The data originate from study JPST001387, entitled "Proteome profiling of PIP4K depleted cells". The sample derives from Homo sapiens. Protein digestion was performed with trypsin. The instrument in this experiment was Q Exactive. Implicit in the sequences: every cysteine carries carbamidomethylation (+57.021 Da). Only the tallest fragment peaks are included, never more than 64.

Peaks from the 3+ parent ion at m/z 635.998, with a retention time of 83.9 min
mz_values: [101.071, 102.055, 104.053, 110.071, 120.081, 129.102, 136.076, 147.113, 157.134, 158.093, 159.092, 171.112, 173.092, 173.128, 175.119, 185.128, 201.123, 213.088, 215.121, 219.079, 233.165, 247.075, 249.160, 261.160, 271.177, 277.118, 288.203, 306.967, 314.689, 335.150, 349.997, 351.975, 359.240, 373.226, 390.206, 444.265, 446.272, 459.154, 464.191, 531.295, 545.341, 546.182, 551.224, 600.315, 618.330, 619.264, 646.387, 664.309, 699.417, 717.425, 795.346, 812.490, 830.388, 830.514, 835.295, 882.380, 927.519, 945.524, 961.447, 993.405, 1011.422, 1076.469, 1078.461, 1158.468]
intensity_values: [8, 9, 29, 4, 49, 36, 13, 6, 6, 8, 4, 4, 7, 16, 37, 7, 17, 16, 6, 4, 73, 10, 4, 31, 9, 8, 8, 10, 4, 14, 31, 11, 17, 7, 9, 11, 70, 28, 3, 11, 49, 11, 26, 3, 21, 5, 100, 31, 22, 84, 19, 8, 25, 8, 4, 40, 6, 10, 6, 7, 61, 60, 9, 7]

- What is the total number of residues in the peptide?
  18 residues long.

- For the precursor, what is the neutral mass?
  1904.972 Da = 3 × (m/z − 1.00728).

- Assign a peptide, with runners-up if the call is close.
  KIMASSPDMDLATVSALR
Match confidence: 99%

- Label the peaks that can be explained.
  175.119 y1 +R, 288.203 y2 +L, 359.240 y3 +A, 446.272 y4 +S, 545.341 y5 +V, 646.387 y6 +T, 717.425 y7 +A, 830.514 y8 +L, 373.226 b3 +KIM, 444.265 b4 +A, 531.295 b5 +S, 618.330 b6 +S, 961.447 b9 +PDM, 1076.469 b10 +D, 158.093 y1-NH3, 271.177 y2-NH3, 314.689 y6-H2O²⁺, 699.417 y7-H2O, 927.519 y9-H2O, 600.315 b6-H2O, 157.134 LA-CO internal, 173.092 AT internal, 173.128 TV-CO internal, 185.128 LA internal, 201.123 TV internal, 213.088 PD internal, 219.079 DM-CO internal, 247.075 DM internal, 459.154 PDMD internal, 104.053 immonium M

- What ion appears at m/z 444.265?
  m/z 444.265: b4, the first 4 residues (KIMA), charge 1+.

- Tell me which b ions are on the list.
  b3, b4, b5, b6, b9 and b10.

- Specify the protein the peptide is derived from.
  Pyrroline-5-carboxylate reductase 1, mitochondrial (PYCR1, P32322), residues 29 to 46.